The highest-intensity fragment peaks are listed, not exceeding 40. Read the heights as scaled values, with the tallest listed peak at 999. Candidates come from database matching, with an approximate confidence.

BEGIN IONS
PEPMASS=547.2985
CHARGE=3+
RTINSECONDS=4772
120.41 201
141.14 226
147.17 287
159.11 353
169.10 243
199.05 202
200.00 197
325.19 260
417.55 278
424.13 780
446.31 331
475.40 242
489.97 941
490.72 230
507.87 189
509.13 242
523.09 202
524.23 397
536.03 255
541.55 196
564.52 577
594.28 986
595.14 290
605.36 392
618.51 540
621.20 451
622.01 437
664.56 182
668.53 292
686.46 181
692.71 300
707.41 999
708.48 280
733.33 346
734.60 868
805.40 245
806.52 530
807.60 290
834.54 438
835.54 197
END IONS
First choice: [+43.0058]-GVSHVALVTDATWLK - 0.85
Monoisotopic mass: 1638.8730 Da | Precursor mass error: +0.4 ppm | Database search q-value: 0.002 | Neutral mass: 1638.874 Da | Order not fixed by the main ion series: G1-H4, V5-A6, A11-T12, W13-L14
Fragment annotation:
707.41 → b7+
594.28 → b6+
424.13 → b4+
618.51 → y5+
806.52 → b8+
834.54 → y7+
524.23 → y9++
159.11 → Imm-W
733.33 → y6+
446.31 → y3+
668.53 → y12-H2O++
595.14 → b6+ M+1
807.60 → b8+ M+1
147.17 → y1+
708.48 → b7+ M+1
835.54 → y7+ M+1
541.55 → precursor-H2O+++

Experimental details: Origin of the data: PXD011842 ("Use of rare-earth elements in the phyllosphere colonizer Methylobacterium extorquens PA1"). Source organism: Methylorubrum extorquens PA1. The protease used was trypsin. The spectra come from Orbitrap Fusion, and fragmentation was by HCD. Low-resolution MS/MS; allow 0.5 m/z on fragment masses.